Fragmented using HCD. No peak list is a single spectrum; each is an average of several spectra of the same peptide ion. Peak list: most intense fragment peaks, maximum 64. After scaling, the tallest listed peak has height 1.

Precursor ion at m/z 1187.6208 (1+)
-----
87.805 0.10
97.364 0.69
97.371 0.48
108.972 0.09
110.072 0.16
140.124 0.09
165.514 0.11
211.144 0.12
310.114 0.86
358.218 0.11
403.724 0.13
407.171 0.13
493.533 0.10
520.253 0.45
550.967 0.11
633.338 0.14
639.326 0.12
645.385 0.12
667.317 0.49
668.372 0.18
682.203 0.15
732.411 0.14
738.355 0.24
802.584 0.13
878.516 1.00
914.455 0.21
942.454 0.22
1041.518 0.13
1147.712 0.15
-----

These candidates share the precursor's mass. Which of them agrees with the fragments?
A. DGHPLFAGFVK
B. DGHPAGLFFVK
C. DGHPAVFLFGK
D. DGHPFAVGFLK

A. Matches (b and y ions) = 9 for A, 5 for B, 4 for C and 4 for D.

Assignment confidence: 0.99
Assigned peaks:
y6: 668.372
y8: 878.516
b3: 310.114
b4: 407.171
b5: 520.253
b6: 667.317
b7: 738.355
b9: 942.454
b10: 1041.518
a6: 639.326
a9: 914.455
internal PL: 211.144
internal PLF: 358.218
internal PLFAGF: 633.338
H immonium: 110.072